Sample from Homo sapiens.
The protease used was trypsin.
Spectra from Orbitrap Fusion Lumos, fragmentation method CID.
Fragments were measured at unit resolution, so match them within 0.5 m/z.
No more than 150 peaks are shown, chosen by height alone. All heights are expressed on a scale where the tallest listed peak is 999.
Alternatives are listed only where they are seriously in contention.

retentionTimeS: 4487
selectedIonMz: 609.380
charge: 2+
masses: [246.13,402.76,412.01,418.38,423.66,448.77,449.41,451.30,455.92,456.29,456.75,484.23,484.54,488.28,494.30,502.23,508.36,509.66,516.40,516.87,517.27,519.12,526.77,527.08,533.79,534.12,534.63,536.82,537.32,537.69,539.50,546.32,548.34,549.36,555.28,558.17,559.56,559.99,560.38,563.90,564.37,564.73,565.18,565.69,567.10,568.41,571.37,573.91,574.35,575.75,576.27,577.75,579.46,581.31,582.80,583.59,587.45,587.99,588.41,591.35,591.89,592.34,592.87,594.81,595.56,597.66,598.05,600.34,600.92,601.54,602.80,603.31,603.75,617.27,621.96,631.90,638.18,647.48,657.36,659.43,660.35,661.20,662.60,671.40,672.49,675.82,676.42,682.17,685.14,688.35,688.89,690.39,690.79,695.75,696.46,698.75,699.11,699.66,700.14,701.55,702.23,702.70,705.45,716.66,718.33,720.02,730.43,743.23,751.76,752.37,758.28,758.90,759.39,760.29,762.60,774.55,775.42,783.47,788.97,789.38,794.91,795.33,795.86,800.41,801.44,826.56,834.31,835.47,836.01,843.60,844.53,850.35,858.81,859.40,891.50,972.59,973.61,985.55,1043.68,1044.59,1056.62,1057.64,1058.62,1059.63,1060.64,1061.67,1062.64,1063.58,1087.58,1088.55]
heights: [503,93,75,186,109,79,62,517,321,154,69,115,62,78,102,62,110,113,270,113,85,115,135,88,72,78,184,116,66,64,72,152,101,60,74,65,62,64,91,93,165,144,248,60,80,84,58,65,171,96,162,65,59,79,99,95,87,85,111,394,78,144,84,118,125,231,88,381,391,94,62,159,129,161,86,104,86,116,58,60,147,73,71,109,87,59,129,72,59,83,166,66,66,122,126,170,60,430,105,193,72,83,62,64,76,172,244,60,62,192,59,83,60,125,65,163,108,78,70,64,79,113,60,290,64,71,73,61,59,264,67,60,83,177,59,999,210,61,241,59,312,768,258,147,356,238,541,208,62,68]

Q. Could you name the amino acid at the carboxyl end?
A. R = arginine.

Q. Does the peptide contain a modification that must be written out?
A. Yes, it bears a TMTpro tag on the N-terminus.

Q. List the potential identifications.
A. (+304.21)-LQALLEAR, 99%

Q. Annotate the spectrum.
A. y2 246.13, b1 418.38, y4 488.28, b2 546.32, p-H2O 2+ 600.34, b3 617.27, b4 730.43, y7 800.41, y7 M+1 801.44, b5-NH3 826.56, b5 843.60, b5 M+1 844.53, b6 972.59, b6 M+1 973.61, b7 1043.68, b7 M+1 1044.59

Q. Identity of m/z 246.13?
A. Peak m/z 246.13 -> y2: the last 2 residues (AR), charge 1+.

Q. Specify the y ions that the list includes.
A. y2, y4 and y7.

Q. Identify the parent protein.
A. E3 ubiquitin-protein ligase TRIP12 (TRIP12, Q14669), residues 402 to 409.

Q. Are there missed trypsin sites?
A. Count: 0.